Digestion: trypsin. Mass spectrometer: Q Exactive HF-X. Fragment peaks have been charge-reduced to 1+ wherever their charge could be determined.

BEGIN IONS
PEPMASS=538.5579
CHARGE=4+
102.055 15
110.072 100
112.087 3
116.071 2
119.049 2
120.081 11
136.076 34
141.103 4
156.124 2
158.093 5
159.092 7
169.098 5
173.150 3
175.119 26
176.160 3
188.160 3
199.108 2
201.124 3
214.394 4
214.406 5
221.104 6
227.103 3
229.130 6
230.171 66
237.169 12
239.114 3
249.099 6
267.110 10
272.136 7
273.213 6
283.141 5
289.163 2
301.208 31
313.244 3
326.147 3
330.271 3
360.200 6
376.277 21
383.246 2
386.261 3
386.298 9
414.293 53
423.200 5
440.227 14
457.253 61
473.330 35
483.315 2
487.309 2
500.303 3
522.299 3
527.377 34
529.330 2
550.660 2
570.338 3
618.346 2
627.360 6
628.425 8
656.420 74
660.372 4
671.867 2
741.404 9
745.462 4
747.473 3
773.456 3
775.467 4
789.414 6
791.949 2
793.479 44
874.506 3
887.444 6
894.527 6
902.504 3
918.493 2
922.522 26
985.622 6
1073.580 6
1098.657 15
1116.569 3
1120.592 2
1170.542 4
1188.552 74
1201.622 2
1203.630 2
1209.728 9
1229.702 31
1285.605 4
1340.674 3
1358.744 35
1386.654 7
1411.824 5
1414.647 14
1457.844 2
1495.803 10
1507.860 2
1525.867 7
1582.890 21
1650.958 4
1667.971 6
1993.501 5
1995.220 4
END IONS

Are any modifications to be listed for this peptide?
Yes. Modification entry: a TMT 6/10/11-plex tag on the N-terminus and a TMT 6/10/11-plex tag on K8.

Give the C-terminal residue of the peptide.
Arginine (R)

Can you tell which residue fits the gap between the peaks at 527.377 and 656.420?
For a gap of 129.043, the match is glutamate (E), with residue mass 129.043.

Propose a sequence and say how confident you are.
(tmt)-ALIEHEMK(tmt)NGIPANR
Estimated confidence: 0.99

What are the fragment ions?
110.07 imm(H), 656.42 b4+, 230.17 intact tag, 457.25 y4+, 414.29 b2+, 793.48 b5+, 1358.74 y10+, 527.38 b3+, 1229.70 y9+, 301.21 b1+, 922.52 b6+, 175.12 y1+, 1098.66 y8+, 102.06 imm(E), 440.23 y4-NH3+, 1495.80 y11+, 267.11 EH internal, 741.40 y7+, 386.30 a2+, 628.43 a4+, 272.14 y2-NH3+, 273.21 a1+, 229.13 y4++, 894.53 a6+, 249.10 EH-H2O internal, 360.20 y3+, 627.36 y6+, 158.09 y1-NH3+, 169.10 PA internal, 283.14 PAN internal, 660.37 MK(tmt)NG internal, 775.47 b5-H2O+, 141.10 PA-CO internal, 239.11 EH-CO internal, 112.09 imm(R-NH3), 570.34 y5+, 289.16 y2+, 529.33 K(tmt)NG internal, 618.35 EMK(tmt) internal

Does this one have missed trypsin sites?
1 (after K8).

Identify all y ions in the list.
y1, y2, y3, y4, y5, y6, y7, y8, y9, y10 and y11.

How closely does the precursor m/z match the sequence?
Calculated m/z 538.5582 implies an error of -0.5 ppm.